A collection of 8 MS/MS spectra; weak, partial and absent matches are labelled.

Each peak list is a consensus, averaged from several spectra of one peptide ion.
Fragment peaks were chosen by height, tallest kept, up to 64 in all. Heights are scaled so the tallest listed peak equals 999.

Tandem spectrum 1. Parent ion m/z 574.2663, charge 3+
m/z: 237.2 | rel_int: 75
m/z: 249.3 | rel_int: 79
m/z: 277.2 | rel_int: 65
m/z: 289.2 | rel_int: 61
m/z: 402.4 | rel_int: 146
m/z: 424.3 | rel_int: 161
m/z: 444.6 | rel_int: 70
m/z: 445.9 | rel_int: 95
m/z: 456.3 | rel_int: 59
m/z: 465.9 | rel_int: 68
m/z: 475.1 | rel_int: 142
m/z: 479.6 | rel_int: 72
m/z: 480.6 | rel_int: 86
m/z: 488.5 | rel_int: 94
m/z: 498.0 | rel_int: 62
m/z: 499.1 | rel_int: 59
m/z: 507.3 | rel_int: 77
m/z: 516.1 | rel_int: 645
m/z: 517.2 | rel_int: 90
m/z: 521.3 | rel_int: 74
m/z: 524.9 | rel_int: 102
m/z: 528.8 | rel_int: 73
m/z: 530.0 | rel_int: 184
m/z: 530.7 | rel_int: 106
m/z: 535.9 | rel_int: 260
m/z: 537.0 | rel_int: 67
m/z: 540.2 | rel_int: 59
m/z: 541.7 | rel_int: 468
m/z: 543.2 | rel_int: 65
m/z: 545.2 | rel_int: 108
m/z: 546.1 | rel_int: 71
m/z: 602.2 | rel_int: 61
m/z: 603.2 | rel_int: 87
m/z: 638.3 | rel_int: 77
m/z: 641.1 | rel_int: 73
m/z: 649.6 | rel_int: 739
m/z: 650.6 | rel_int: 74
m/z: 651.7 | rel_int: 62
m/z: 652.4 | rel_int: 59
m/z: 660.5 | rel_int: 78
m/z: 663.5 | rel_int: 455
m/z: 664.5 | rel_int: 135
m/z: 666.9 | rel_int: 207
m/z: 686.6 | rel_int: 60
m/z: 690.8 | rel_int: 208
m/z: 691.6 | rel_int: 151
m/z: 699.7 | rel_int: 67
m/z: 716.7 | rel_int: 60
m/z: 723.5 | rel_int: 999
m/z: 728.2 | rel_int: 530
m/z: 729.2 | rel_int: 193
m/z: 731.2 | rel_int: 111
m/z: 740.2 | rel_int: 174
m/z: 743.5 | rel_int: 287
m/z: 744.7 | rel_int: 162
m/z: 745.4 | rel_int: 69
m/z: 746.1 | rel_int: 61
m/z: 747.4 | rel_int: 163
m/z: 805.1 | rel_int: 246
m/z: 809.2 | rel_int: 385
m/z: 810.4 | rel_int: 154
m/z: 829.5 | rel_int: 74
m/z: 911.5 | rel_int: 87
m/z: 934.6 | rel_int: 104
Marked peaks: y2 289.2, y3 402.4, y5 663.5, y10^2+ 649.6, y11^2+ 740.2, b3 424.3, b7 911.5, b7^2+ 456.3, b8^2+ 530.0, b9^2+ 603.2, b10^2+ 660.5, precursor-H3PO4^3+ 541.7, y5 13C 664.5
First choice: NQT[Phospho]PDKFFFNLNR
Probability: 0.99
Bonds covered: 7 of 12
Residues the ladder does not order: N1-Q2, P4-F7, N12-R13

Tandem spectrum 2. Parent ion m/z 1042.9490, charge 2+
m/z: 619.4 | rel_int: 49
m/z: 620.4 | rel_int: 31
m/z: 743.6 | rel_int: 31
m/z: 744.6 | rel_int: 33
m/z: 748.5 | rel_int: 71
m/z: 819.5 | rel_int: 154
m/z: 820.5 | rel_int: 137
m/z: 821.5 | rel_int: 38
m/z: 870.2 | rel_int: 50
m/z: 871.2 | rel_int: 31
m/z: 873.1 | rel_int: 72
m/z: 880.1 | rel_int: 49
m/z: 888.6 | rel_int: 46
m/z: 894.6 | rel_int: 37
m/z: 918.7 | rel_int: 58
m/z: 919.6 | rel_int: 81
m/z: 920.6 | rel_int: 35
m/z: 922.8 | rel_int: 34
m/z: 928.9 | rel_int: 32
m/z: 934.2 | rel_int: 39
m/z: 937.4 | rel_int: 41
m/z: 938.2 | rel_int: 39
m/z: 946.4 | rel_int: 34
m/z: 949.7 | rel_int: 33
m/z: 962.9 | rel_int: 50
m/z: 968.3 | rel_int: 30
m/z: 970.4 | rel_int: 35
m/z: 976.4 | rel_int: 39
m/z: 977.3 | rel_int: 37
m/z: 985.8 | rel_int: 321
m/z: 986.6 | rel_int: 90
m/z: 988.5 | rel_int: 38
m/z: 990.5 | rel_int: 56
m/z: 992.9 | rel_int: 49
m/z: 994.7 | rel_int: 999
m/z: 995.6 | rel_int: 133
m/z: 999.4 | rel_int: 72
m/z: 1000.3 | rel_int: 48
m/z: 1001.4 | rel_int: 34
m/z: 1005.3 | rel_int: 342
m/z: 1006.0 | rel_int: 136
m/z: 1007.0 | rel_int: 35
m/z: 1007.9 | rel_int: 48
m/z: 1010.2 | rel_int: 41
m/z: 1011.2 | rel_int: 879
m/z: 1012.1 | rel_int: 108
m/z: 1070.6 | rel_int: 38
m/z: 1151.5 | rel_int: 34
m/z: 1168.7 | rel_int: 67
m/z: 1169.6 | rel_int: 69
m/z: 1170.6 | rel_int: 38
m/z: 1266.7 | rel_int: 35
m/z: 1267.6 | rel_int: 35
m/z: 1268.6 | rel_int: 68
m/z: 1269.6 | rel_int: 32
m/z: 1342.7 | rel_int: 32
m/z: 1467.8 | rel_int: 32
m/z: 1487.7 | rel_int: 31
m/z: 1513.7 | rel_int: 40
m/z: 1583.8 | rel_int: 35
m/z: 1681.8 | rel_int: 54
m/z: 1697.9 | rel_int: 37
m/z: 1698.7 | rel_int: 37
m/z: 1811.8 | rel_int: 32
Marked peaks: y5 619.4, y6 748.5, y7 819.5, y8 918.7, y11 1342.7, b7 743.6, b11 1266.7, b11-H3PO4 1168.7
First choice: VIEQEGSNT[Phospho]EVAEDVEEK
Probability: 0.45
Also possible: VIEQEGS[Phospho]NTEVAEDVEEK - 0.40
Same sequence; the site is what is uncertain.

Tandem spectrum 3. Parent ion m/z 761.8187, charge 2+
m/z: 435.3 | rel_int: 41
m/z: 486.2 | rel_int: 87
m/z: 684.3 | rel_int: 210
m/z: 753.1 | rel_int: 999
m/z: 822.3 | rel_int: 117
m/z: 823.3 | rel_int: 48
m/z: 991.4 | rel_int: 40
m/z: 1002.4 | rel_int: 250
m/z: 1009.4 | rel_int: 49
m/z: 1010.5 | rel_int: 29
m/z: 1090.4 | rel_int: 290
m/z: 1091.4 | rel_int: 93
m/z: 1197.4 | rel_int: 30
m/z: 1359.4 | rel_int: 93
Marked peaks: y6 684.3, y9 1002.4, b10 1009.4, b8-NH3 822.3, b10-H2O 991.4, b13-NH3 1359.4, precursor-H2O^2+ 753.1, b8-NH3 13C 823.3, b10 13C 1010.5
First choice: DGNFSGNM[Oxidation]IGGM[Oxidation]YK
Probability: 0.60
Also possible: none of these - 0.40

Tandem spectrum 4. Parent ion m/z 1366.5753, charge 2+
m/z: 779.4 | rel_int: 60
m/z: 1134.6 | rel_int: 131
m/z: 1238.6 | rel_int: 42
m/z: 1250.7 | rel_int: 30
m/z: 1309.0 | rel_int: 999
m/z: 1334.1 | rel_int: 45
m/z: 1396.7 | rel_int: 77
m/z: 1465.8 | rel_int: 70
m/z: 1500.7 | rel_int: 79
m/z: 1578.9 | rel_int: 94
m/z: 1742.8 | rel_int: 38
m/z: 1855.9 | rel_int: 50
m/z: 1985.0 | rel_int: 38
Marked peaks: y6 779.4, y9 1134.6, y11 1396.7, y12-H3PO4 1465.8, y13-H3PO4 1578.9, b11-H3PO4 1238.6, b13-H3PO4 1500.7, b15-H3PO4 1742.8, b16-H3PO4 1855.9, b17-H3PO4 1985.0
First choice: NSSDDYMKDLS[Phospho]FDELLENNFQK
Probability: 0.50
Also possible: NSS[Phospho]DDYMKDLSFDELLENNFQK - 0.20; NS[Phospho]SDDYMKDLSFDELLENNFQK - 0.20
Same sequence; the site is what is uncertain.

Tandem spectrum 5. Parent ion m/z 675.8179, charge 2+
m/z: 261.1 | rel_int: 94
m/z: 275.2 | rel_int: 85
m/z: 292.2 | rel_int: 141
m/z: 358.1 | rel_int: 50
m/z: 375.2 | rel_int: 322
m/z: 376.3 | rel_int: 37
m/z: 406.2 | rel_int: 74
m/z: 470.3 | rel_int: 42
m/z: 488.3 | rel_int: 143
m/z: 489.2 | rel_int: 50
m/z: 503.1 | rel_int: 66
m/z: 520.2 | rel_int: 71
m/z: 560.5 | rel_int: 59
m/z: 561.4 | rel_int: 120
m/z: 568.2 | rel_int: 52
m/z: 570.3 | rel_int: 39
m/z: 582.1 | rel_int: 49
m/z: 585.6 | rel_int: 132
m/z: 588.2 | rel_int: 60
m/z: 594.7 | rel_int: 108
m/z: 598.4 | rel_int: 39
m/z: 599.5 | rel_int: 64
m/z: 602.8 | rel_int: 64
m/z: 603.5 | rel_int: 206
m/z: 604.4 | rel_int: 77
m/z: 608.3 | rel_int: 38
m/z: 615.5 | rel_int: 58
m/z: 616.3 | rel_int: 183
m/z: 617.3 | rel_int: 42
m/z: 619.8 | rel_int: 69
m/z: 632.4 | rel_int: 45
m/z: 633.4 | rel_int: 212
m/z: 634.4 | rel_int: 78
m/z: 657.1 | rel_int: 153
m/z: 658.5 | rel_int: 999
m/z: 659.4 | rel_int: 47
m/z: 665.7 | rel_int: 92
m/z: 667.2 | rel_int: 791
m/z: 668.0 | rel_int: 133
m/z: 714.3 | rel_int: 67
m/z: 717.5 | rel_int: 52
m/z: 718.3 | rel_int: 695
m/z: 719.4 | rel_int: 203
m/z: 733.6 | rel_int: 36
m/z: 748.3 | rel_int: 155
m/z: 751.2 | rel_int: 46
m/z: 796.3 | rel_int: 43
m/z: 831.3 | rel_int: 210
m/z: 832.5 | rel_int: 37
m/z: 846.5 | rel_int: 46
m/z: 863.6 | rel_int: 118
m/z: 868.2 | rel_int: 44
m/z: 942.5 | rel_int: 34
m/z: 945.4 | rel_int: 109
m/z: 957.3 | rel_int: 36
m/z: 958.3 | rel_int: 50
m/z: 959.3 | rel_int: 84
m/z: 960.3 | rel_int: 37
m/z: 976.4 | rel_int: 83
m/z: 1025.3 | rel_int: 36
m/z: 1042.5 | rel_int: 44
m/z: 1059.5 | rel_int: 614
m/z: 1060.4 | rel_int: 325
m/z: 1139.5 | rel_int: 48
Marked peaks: y2 261.1, y3 375.2, y4 488.3, y5 603.5, y6 718.3, y7 831.3, y8 945.4, y9 1059.5, b2 292.2, b3 406.2, b4 520.2, b5 633.4, b6 748.3, b8 976.4, y3-NH3 358.1, y4-H2O 470.3, y9-NH3 1042.5, b2-NH3 275.2, b4-NH3 503.1, b5-NH3 616.3, b8-H2O 958.3, b8-NH3 959.3, precursor-H2O^2+ 667.2, y3 13C 376.3, y4 13C 489.2, y5 13C 604.4, b5-NH3 13C 617.3, b5 13C 634.4, y6 13C 719.4, y7 13C 832.5, b8-NH3 13C 960.3, y9 13C 1060.4
First choice: YQNNIDDINNK
Probability: 0.99
Bonds covered: 8 of 10
Residues the ladder does not order: Y1-Q2, N10-K11

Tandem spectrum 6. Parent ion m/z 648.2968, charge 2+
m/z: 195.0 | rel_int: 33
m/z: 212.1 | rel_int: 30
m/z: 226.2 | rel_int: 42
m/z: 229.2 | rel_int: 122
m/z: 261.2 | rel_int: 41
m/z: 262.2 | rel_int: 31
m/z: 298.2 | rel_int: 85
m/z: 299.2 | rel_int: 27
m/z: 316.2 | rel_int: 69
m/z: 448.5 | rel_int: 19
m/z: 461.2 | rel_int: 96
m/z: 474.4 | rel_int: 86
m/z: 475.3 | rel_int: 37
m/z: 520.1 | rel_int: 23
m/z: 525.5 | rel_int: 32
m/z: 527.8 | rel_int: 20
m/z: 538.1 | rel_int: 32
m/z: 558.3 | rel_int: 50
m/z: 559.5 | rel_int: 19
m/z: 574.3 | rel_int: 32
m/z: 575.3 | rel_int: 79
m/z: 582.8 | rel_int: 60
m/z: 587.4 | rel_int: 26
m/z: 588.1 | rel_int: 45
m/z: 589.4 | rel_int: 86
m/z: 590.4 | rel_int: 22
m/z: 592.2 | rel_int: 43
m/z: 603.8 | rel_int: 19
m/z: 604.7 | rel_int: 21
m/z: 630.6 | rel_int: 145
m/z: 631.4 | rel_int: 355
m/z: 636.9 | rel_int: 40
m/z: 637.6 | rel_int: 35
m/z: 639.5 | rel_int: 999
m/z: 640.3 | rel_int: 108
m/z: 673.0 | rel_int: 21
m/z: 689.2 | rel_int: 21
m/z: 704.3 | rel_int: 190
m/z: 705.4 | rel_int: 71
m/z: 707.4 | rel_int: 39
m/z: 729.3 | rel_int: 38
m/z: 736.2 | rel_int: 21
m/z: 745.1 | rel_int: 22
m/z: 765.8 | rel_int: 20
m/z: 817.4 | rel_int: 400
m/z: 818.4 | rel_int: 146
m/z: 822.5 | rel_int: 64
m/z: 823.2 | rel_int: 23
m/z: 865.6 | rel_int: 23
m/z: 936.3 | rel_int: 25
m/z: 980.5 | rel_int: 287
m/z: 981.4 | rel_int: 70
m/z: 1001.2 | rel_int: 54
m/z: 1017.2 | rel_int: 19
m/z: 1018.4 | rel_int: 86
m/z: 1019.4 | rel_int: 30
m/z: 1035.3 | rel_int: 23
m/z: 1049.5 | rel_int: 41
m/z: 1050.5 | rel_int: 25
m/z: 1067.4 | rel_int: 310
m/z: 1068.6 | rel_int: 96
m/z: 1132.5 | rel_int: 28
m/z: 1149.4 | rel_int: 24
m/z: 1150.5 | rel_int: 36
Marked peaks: y2 261.2, y4 474.4, y5 589.4, y6 704.3, y7 817.4, y8 980.5, y9 1067.4, b2 229.2, b3 316.2, b6 707.4, b7 822.5, b10 1149.4, y9-H2O 1049.5, b2-NH3 212.1, b3-H2O 298.2, b4-H2O 461.2, b5-H2O 574.3, b5-NH3 575.3, b6-H2O 689.2, b9-NH3 1018.4, b10-NH3 1132.5, precursor-H2O^2+ 639.5, y4 13C 475.3, y5 13C 590.4, y6 13C 705.4, y7 13C 818.4, y8 13C 981.4, b9-NH3 13C 1019.4, y9 13C 1068.6
First choice: NNSYLDDNVNK
Probability: 0.99
Bonds covered: 8 of 10
Residues the ladder does not order: N8-V9

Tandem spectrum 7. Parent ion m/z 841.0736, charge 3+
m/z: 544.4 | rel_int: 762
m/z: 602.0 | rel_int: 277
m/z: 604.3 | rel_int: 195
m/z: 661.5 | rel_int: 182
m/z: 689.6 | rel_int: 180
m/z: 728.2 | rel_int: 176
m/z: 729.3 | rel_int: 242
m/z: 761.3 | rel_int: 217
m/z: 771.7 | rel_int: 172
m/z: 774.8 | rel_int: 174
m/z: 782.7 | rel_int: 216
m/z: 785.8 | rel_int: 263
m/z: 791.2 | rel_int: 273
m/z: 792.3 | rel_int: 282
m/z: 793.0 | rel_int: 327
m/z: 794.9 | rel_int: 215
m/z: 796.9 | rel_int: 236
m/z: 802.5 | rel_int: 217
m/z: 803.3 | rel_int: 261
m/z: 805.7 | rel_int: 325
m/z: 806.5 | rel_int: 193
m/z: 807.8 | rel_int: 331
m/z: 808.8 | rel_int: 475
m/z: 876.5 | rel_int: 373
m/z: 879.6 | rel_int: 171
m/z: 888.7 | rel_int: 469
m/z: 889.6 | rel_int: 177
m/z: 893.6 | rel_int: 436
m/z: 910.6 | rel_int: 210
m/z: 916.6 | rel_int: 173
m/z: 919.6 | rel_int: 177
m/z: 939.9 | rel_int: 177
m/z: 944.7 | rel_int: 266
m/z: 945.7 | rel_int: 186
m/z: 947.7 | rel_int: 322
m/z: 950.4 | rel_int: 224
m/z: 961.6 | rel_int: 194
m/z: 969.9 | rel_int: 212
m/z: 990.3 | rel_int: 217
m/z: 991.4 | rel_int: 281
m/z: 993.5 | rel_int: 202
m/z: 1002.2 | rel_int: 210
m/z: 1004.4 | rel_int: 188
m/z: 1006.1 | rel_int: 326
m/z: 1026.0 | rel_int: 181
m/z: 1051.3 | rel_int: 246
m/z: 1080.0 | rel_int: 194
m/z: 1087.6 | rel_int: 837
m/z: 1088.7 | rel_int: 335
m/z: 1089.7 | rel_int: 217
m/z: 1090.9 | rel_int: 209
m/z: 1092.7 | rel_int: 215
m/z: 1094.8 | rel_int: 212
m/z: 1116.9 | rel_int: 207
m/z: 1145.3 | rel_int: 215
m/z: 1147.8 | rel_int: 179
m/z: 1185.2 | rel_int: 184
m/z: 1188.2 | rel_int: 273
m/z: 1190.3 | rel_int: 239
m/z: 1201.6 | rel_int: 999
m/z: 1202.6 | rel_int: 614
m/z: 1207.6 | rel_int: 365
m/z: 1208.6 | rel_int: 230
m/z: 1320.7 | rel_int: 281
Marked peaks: y7 876.5, y9 1087.6, y9^2+ 544.4, y10 1201.6, y13^2+ 771.7, y15^2+ 888.7, y17^2+ 1002.2, b11 1207.6, b11^2+ 604.3, b12 1320.7, b21^2+ 1188.2, b7-NH3 729.3, y9 13C 1088.7, y10 13C 1202.6, b11 13C 1208.6
First choice: AMDNSNLFSNLINPNDLQEMIK
Probability: 0.99
Bonds covered: 8 of 21
Residues the ladder does not order: A1-S5, N6-L7, F8-S9, N10-L11, P14-N15, D16-I21

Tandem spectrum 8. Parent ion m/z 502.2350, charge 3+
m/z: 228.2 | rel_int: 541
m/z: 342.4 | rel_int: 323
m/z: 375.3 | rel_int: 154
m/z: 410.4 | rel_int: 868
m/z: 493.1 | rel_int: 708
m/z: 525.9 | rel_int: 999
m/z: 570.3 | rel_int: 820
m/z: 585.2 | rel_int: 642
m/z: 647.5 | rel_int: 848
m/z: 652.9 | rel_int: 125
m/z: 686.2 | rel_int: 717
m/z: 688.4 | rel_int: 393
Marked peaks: y4 585.2, y5 686.2, y8^2+ 525.9, b2 228.2, b3 342.4, b7^2+ 410.4, y11-H3PO4^2+ 647.5
First choice: INNIHNITS[Phospho]NER
Probability: 0.85
Also possible: INNIHNIT[Phospho]SNER - 0.10
Same sequence; the site is what is uncertain.
Bonds covered: 5 of 11
Residues the ladder does not order: I1-N2, H5-I7, S9-R12

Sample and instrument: The material is from Plasmodium falciparum. Note that fragmentation was by CID. Fragments were measured at unit resolution, so match them within 0.5 m/z.